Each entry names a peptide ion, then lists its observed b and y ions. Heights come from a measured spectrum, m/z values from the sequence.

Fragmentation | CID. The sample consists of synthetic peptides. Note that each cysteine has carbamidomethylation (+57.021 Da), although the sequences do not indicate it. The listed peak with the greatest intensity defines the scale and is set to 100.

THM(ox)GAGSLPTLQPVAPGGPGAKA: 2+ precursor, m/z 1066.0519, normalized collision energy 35
BEGIN PEAKS
mz[346.208]=0.2 [y(4)]
mz[386.149]=1.9 [b(3)]
mz[443.171]=5.0 [b(4)]
mz[443.261]=5.0 [y(5)]
mz[461.261]=0.9 [y(11)^2]
mz[500.283]=5.0 [y(6)]
mz[514.208]=4.8 [b(5)]
mz[525.291]=1.0 [y(12)^2]
mz[557.304]=3.7 [y(7)]
mz[571.229]=5.6 [b(6)]
mz[632.356]=1.2 [y(14)^2]
mz[654.324]=70.4 [b(13)^2]
mz[654.357]=70.4 [y(8)]
mz[658.261]=5.3 [b(7)]
mz[725.394]=28.2 [y(9)]
mz[737.425]=0.7 [y(16)^2]
mz[739.377]=1.8 [b(15)^2]
mz[771.345]=40.3 [b(8)]
mz[809.452]=1.9 [y(18)^2]
mz[816.414]=2.0 [b(17)^2]
mz[824.462]=3.8 [y(10)]
mz[844.925]=2.4 [b(18)^2]
mz[868.398]=2.4 [b(9)]
mz[873.481]=1.9 [y(20)^2]
mz[893.451]=3.8 [b(19)^2]
mz[921.515]=92.7 [y(11)]
mz[921.962]=92.7 [b(20)^2]
mz[946.999]=18.6 [y(21)^2]
mz[969.446]=5.8 [b(10)]
mz[1021.528]=12.5 [b(22)^2]
mz[1049.574]=25.7 [y(12)]
mz[1082.530]=11.2 [b(11)]
mz[1162.658]=6.8 [y(13)]
mz[1210.589]=58.5 [b(12)]
mz[1263.706]=2.5 [y(14)]
mz[1307.641]=1.9 [b(13)]
mz[1360.758]=100.0 [y(15)]
mz[1406.710]=17.8 [b(14)]
mz[1473.842]=12.2 [y(16)]
mz[1477.747]=57.9 [b(15)]
mz[1560.874]=7.9 [y(17)]
mz[1574.800]=2.0 [b(16)]
mz[1617.896]=12.2 [y(18)]
mz[1631.821]=1.9 [b(17)]
mz[1688.842]=4.7 [b(18)]
mz[1688.933]=4.7 [y(19)]
mz[1745.954]=10.0 [y(20)]
mz[1842.917]=1.4 [b(20)]
mz[1913.954]=0.6 [b(21)]
END PEAKS

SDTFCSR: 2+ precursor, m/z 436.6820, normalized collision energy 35
BEGIN PEAKS
mz[175.119]=12.1 [y(1)]
mz[203.066]=34.5 [b(2)]
mz[262.151]=13.2 [y(2)]
mz[285.129]=2.2 [y(4)^2]
mz[304.114]=19.9 [b(3)]
mz[335.652]=42.2 [y(5)^2]
mz[393.166]=4.7 [y(6)^2]
mz[422.182]=58.0 [y(3)]
mz[451.182]=5.2 [b(4)]
mz[569.250]=54.3 [y(4)]
mz[611.213]=5.6 [b(5)]
mz[670.298]=100.0 [y(5)]
mz[698.245]=2.2 [b(6)]
mz[785.325]=1.9 [y(6)]
END PEAKS

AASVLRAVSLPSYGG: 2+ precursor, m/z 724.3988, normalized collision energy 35
BEGIN PEAKS
mz[230.114]=0.1 [b(3)]
mz[296.124]=3.7 [y(3)]
mz[329.182]=0.1 [b(4)]
mz[335.206]=0.1 [b(7)^2]
mz[383.156]=0.8 [y(4)]
mz[428.256]=0.1 [b(9)^2]
mz[442.266]=0.2 [b(5)]
mz[480.209]=80.6 [y(5)]
mz[503.769]=0.1 [y(10)^2]
mz[533.324]=0.4 [b(11)^2]
mz[560.311]=0.1 [y(11)^2]
mz[576.840]=0.6 [b(12)^2]
mz[593.293]=10.0 [y(6)]
mz[598.367]=1.3 [b(6)]
mz[653.362]=0.7 [y(13)^2]
mz[658.372]=4.4 [b(13)^2]
mz[669.404]=1.8 [b(7)]
mz[680.325]=15.8 [y(7)]
mz[686.883]=5.3 [b(14)^2]
mz[768.473]=21.7 [b(8)]
mz[779.393]=0.9 [y(8)]
mz[850.430]=0.8 [y(9)]
mz[855.505]=9.5 [b(9)]
mz[968.589]=100.0 [b(10)]
mz[1006.532]=0.8 [y(10)]
mz[1065.641]=0.2 [b(11)]
mz[1119.616]=0.6 [y(11)]
mz[1152.674]=1.7 [b(12)]
mz[1218.684]=0.1 [y(12)]
mz[1305.716]=0.1 [y(13)]
mz[1315.737]=0.1 [b(13)]
END PEAKS